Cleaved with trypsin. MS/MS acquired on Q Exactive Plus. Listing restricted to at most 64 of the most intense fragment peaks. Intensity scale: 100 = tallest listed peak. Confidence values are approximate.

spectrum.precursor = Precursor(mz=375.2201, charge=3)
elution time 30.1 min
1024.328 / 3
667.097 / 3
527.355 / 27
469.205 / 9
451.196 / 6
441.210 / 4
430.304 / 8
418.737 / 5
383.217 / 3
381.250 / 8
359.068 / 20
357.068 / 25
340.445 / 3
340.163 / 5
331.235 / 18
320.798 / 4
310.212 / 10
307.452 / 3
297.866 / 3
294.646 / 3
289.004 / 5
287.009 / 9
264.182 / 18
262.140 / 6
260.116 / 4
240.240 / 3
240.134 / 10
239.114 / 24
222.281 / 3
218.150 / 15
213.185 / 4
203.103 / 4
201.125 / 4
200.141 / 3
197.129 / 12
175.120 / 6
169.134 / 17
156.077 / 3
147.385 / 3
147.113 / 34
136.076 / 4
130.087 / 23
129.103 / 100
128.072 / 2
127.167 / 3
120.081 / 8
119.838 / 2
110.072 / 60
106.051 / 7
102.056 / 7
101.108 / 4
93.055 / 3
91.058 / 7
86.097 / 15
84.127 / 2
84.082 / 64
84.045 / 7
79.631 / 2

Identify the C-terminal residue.
That is lysine (K).

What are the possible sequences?
HTTEKPVLAK
Posterior probability: 99%

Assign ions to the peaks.
147.113: y1+; 218.150: y2+; 331.235: y3+; 430.304: y4+; 527.355: y5+; 264.182: y5++; 239.114: b2+; 340.163: b3+; 469.205: b4+; 129.103: y1-H2O+; 130.087: y1-NH3+; 200.141: y2-H2O+; 201.125: y2-NH3+; 451.196: b4-H2O+; 441.210: a4+; 310.212: PVL internal; 381.250: PVLA internal; 84.045: imm(E-H2O); 84.082: imm(K-NH3); 86.097: imm(L/I); 101.108: imm(K); 102.056: imm(E); 110.072: imm(H)

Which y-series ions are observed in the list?
y1, y2, y3, y4 and y5.

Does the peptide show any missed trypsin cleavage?
Zero.

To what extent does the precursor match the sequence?
Calculation gives m/z 375.2205, hence an error of -1.1 ppm.